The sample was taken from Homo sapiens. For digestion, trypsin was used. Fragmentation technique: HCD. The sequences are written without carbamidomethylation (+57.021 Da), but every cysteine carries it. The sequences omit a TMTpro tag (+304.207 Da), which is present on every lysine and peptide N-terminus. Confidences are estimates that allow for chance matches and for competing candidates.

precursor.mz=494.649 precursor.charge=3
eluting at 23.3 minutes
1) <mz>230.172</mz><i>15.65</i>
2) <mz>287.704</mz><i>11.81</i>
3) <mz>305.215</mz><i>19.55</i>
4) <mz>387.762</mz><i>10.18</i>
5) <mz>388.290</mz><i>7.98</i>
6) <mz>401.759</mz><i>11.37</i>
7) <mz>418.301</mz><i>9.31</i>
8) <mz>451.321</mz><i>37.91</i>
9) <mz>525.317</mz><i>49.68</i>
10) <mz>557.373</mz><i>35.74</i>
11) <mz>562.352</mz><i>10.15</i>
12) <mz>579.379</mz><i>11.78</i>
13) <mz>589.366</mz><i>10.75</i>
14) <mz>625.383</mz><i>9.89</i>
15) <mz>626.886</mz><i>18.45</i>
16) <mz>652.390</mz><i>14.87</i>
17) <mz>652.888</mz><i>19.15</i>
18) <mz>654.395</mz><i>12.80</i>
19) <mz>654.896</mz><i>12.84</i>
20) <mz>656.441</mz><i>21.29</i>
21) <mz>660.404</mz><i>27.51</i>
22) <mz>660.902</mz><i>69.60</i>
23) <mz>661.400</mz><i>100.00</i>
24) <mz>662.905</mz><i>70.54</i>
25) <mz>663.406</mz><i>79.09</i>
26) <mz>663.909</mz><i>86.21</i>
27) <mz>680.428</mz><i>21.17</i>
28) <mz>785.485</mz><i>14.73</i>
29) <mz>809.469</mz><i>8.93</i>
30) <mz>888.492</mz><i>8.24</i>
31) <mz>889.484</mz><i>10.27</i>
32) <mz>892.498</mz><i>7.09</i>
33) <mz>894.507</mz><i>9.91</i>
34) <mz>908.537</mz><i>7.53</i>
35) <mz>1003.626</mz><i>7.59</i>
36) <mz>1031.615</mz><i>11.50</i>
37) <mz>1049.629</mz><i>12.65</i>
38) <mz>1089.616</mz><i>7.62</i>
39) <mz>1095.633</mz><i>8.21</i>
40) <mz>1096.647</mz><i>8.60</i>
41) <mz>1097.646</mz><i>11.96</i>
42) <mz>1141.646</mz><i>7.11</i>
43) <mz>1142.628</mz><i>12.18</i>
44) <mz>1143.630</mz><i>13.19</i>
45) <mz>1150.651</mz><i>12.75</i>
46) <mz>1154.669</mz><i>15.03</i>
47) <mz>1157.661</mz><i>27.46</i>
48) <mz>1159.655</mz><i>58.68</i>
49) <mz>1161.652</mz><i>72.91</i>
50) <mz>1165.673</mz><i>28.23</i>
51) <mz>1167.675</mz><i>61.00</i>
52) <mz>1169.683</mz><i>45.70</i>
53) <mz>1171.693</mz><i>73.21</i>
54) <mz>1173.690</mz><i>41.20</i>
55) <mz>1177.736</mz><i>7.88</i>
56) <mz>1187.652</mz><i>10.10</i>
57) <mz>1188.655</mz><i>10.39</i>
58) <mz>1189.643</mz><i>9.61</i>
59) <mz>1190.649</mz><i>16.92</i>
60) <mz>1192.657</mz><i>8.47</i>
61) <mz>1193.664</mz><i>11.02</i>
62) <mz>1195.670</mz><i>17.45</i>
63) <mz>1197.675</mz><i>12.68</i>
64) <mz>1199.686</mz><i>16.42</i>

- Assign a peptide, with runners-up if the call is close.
  LRVETQK - confident

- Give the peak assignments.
  451.32 -> y1, 579.38 -> y2, 680.43 -> y3, 809.47 -> y4, 908.54 -> y5, 418.30 -> b1, 287.70 -> b2++, 401.76 -> b4++, 1031.62 -> b6, 562.35 -> y2-NH3, 663.41 -> y3-NH3, 557.37 -> b2-NH3, 656.44 -> b3-NH3, 785.49 -> b4-NH3, 1003.63 -> a6, 305.22 -> whole tag

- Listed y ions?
  y1, y2, y3, y4 and y5.

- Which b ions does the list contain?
  b1, b2, b4 and b6.

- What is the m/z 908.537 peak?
  The ion observed at m/z 908.537 is y5. It represents the last 5 residues (VETQK), charge 1+.

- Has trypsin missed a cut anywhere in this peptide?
  n = 1; after R2.